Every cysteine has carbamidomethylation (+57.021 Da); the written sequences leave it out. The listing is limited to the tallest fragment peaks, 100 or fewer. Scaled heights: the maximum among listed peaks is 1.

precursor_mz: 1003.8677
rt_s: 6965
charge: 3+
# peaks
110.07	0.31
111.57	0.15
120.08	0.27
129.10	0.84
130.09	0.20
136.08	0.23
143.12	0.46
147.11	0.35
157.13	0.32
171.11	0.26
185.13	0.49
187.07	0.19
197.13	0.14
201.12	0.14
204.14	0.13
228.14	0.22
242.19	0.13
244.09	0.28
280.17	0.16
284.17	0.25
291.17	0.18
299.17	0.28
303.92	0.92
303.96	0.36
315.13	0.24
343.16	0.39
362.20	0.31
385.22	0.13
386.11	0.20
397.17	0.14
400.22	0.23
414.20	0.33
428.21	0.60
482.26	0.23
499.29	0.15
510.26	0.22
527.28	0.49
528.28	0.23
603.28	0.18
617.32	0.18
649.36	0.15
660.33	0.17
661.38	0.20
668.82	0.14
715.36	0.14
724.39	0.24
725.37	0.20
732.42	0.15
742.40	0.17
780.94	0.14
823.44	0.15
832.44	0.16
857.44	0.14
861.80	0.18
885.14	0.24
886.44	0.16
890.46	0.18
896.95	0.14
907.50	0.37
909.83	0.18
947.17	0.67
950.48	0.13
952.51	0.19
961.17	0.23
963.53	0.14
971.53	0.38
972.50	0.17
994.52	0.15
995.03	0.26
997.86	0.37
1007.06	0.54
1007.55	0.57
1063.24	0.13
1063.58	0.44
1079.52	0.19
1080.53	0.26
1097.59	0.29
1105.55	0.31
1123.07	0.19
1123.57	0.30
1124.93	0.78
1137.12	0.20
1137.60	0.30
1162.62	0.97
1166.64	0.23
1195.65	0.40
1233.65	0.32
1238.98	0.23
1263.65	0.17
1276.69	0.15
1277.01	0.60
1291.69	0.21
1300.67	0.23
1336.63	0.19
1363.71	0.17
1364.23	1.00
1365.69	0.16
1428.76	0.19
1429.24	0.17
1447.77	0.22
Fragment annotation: y1 +K (147.11); y2 +H (284.17); y3 +T (385.22); y9 (1105.55); y10 +K (1233.65); y10²⁺ (617.32); y12 +TI (1447.77); y12²⁺ (724.39); y13²⁺ +I (780.94); y23²⁺ (1291.69); y26³⁺ +GEA (947.17); b2 +GL (171.11); b3 +G (228.14); b5 +EA (428.21); b14 (1336.63); b14²⁺ (668.82); b15²⁺ +L (725.37); b17²⁺ +IT (832.44); b26²⁺ (1363.71); y1-H2O (129.10); y1-NH3 (130.09); y8-H2O (972.50); b13-H2O²⁺ (603.28); b17-H2O²⁺ (823.44); a2 (143.12); parent-H2O³⁺ (997.86); internal-GEAG (315.13); immonium H (110.07); immonium Y (136.08)
Likeliest peptide: GLGEAGGHSQIESILITIKDDTIYLTHK 90%
Chemical formula: C133H217N35O44 | Share of listed intensity explained: 29% | Bonds covered: 12 of 27 | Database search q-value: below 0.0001 | Species: Mus musculus | Residues whose order the peaks leave open: G1-L2, E4-A5, G6-I14, D20-L25

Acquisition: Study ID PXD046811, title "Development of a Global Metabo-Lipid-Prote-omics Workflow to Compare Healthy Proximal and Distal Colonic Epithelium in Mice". Sample from Mus musculus. Peptides were generated by digestion with trypsin. Note that the data were acquired on Q Exactive HF-X with HCD fragmentation.